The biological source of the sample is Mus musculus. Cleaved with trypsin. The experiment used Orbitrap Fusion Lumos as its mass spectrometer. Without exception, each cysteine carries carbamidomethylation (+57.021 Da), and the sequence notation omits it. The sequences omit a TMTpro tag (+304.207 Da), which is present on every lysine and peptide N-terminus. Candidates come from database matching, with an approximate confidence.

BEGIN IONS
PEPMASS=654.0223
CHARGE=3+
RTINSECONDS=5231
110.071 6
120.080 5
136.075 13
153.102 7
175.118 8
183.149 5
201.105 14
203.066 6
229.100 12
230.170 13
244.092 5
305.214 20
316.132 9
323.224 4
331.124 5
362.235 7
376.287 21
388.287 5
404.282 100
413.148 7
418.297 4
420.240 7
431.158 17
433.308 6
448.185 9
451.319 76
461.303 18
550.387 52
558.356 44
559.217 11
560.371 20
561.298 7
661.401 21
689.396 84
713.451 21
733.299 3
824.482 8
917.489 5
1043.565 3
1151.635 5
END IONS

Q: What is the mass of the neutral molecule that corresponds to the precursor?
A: Applying (m/z − 1.00728) × 3 yields 1959.045 Da.

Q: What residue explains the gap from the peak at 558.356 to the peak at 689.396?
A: The observed gap, 131.040, agrees with the residue mass of methionine (M), 131.040.

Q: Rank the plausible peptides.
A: VPGMPMSDQYVK
Confidence in the match: very high, 99%
Other candidates: -

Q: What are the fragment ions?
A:
imm(Y) 136.075
int. MP-CO 201.105
int. SD 203.066
int. MP 229.100
int. DQ 244.092
cleaved tag 305.214
int. PMS 316.132
int. SDQ 331.124
a1 376.287
b1 404.282
int. PMSD 431.158
y1-H2O 433.308
y1 451.319
y2 550.387
b3 558.356
int. PMSDQ 559.217
a4 661.401
b4 689.396
y3 713.451
y4-NH3 824.482
b6 917.489
y6 1043.565

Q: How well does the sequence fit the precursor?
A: Calculated m/z: 654.0224; error: -0.2 ppm.

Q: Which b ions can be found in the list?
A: b1, b3, b4 and b6.